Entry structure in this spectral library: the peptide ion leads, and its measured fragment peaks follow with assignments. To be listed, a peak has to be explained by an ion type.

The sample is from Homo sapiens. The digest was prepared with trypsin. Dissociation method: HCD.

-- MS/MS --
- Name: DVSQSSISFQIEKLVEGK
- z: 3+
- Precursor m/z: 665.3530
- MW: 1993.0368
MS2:
1) m/z=101.071 | height=7 | id=imm. Q
2) m/z=120.081 | height=12 | id=imm. F
3) m/z=129.102 | height=16 | id=y1-H2O+
4) m/z=130.086 | height=3 | id=y1-NH3+
5) m/z=147.113 | height=5 | id=y1+
6) m/z=173.129 | height=6 | id=int(SI-CO)
7) m/z=175.072 | height=2 | id=int(SS)
8) m/z=183.113 | height=2 | id=int(SI-H2O)
9) m/z=186.124 | height=4 | id=y2-H2O+
10) m/z=187.108 | height=100 | id=a2+
11) m/z=198.088 | height=3 | id=int(SQ-H2O)
12) m/z=201.123 | height=5 | id=int(SI)
13) m/z=204.134 | height=20 | id=y2+
14) m/z=207.113 | height=5 | id=int(SF-CO)
15) m/z=215.103 | height=23 | id=b2+
16) m/z=216.098 | height=23 | id=int(SQ)
17) m/z=235.108 | height=4 | id=int(SF)
18) m/z=242.149 | height=2 | id=int(QI)
19) m/z=270.145 | height=6 | id=int(SSI-H2O)
20) m/z=276.133 | height=4 | id=int(FQ)
21) m/z=284.125 | height=2 | id=b3-H2O+
22) m/z=285.119 | height=4 | id=int(SQS-H2O)
23) m/z=288.158 | height=2 | id=int(SSI)
24) m/z=302.132 | height=3 | id=b3+
25) m/z=303.130 | height=5 | id=int(SQS)
26) m/z=315.166 | height=10 | id=y3-H2O+
27) m/z=333.177 | height=9 | id=y3+
28) m/z=363.166 | height=6 | id=int(SFQ)
29) m/z=375.187 | height=2 | id=int(SSIS)
30) m/z=432.245 | height=7 | id=y4+
31) m/z=470.297 | height=3 | id=int(EKLV)
32) m/z=476.248 | height=4 | id=int(ISFQ)
33) m/z=513.799 | height=2 | id=y9-NH3++
34) m/z=522.312 | height=1 | id=y9++
35) m/z=545.332 | height=6 | id=y5+
36) m/z=595.842 | height=3 | id=y10++
37) m/z=596.344 | height=3 | id=y10++ M+1
38) m/z=639.359 | height=6 | id=y11++
39) m/z=673.427 | height=7 | id=y6+
40) m/z=687.381 | height=3 | id=y12-NH3++
41) m/z=695.897 | height=2 | id=y12++
42) m/z=739.415 | height=2 | id=y13++
43) m/z=782.934 | height=4 | id=y14++
44) m/z=784.452 | height=2 | id=y7-H2O+
45) m/z=802.468 | height=9 | id=y7+
46) m/z=915.553 | height=10 | id=y8+
47) m/z=1026.590 | height=4 | id=y9-NH3+
48) m/z=1043.611 | height=5 | id=y9+
49) m/z=1190.671 | height=5 | id=y10+
50) m/z=1277.710 | height=8 | id=y11+
51) m/z=1390.787 | height=1 | id=y12+
Chance of being right: 99%